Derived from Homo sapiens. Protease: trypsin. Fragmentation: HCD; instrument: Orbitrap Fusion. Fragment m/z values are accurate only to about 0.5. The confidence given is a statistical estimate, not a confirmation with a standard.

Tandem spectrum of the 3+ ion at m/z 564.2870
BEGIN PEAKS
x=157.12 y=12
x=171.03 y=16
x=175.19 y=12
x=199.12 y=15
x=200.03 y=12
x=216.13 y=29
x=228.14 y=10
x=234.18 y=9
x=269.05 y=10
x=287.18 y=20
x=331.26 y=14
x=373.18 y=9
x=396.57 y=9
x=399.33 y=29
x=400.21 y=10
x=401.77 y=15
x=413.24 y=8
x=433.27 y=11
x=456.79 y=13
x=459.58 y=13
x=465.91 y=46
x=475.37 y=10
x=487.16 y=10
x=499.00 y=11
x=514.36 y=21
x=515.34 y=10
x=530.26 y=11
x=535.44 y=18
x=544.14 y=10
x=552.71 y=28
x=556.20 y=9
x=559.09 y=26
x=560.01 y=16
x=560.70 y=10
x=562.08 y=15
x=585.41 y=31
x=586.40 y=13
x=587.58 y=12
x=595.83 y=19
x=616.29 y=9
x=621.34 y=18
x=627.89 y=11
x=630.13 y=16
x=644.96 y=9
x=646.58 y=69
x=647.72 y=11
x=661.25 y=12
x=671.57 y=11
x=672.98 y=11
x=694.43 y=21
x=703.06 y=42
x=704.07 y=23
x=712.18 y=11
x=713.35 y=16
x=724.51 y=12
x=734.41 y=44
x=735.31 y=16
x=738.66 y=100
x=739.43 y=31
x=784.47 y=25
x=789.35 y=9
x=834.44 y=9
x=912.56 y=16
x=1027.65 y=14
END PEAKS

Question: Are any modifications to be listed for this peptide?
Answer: No modifications to list.

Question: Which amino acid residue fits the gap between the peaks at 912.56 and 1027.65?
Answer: The residue mass of aspartate (D) is 115.03, which matches the gap of 115.09.

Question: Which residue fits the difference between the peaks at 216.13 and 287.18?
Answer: It works out to 71.05, which fits alanine (A) (residue mass 71.04).

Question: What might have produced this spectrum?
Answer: SKALTYDQAKADSHR - 99%

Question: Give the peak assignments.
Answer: 738.66 -> y13^2; 646.58 -> y11^2; 703.06 -> y12^2; 585.41 -> y5; 216.13 -> b2; 399.33 -> y3; 784.47 -> y7; 514.36 -> y4 or y9^2; 287.18 -> b3; 595.83 -> y10^2; 713.35 -> y6; 912.56 -> y8; 1027.65 -> y9; 586.40 -> y5 isotope; 456.79 -> y8^2; 175.19 -> y1

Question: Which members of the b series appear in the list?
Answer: b2 and b3.

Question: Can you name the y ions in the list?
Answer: y1, y3, y5, y6, y7, y8, y9, y10, y11, y12 and y13.

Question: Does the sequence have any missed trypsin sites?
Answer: Uncut after K2 and K10; total 2.